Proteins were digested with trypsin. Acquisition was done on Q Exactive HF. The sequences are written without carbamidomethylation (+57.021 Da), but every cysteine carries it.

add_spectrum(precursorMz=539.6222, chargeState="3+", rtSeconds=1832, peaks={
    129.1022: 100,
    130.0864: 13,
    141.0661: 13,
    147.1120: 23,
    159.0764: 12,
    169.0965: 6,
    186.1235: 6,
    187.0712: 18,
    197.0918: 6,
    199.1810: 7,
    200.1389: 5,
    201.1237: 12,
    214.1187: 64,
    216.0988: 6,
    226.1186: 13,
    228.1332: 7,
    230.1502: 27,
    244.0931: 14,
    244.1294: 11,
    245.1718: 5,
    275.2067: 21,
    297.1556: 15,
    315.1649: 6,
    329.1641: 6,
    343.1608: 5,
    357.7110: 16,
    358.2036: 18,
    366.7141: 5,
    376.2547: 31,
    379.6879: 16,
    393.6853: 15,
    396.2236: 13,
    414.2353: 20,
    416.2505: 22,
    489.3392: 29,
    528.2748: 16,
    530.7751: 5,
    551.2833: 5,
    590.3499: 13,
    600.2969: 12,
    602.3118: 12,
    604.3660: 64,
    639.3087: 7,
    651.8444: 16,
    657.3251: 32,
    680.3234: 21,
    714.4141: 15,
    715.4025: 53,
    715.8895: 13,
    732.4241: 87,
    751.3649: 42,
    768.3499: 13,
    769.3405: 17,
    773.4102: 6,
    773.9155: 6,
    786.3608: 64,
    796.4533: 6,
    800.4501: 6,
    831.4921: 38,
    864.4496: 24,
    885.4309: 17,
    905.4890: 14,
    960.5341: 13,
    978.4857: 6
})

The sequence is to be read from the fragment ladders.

The neutral mass of the precursor (m/z 539.6222, 3+) is 1615.845 Da.

y-ion ladder, read starting at the C-terminus, from H2O plus a proton (19.018):
y1 147.1120: +128.0942 = K
y2 275.2067: +128.0947 = K
y3 376.2547: +101.0480 = T
y4 489.3392: +113.0845 = L/I
y5 604.3660: +115.0268 = D
y6 732.4241: +128.0581 = Q
y7 831.4921: +99.0680 = V
y8 960.5341: +129.0420 = E
Subtracting the last y ion from MH+: 656.32 = an open gap

b-ion ladder, read starting at the N-terminus, from a single proton (1.007):
b 187.0712: +186.0639 = a gap (could be W, or A + D, or E + G, in either order)
b 315.1649: +128.0937 = K
b 414.2353: +99.0704 = V
b 528.2748: +114.0395 = N
b 657.3251: +129.0503 = E
b 786.3608: +129.0357 = E
b 885.4309: +99.0701 = V

That gives (186.0639 Da)KVNEEVQDLTKK; these steps do not settle the rest. I and L are not distinguished.

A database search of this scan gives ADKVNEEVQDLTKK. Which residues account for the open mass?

- AD: calculated 186.064, observed 186.0639
Total: 1615.842 Da calculated, 1615.845 Da from the precursor.

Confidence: 99%
Fragment assignments:
y1-H2O: 129.10
y1-NH3: 130.09
y1: 147.11
a2: 159.08
int VN-CO: 186.12
b2: 187.07
int VQ-CO: 200.14
int VN: 214.12
int NE-CO: 216.10
int VQ: 228.13
int TK: 230.15
int NE: 244.09
int DK: 244.13
y4(2+): 245.17
y2: 275.21
b3-H2O: 297.16
b3: 315.16
b6(2+): 329.16
int VNE: 343.16
y6-H2O(2+): 357.71
y6-NH3(2+): 358.20
y6(2+): 366.71
y3: 376.25
b7(2+): 393.69
b4-H2O: 396.22
b4: 414.24
y7(2+): 416.25
y4: 489.34
b5: 528.27
y10(2+): 602.31
y5: 604.37
b6-H2O: 639.31
y11(2+): 651.84
b6: 657.33
y6-H2O: 714.41
y6-NH3: 715.40
y12(2+): 715.89
y6: 732.42
b7-H2O: 768.35
b7-NH3: 769.34
y13(2+): 773.41
y13(2+)+i: 773.92
b7: 786.36
y7: 831.49
b8: 885.43
y8: 960.53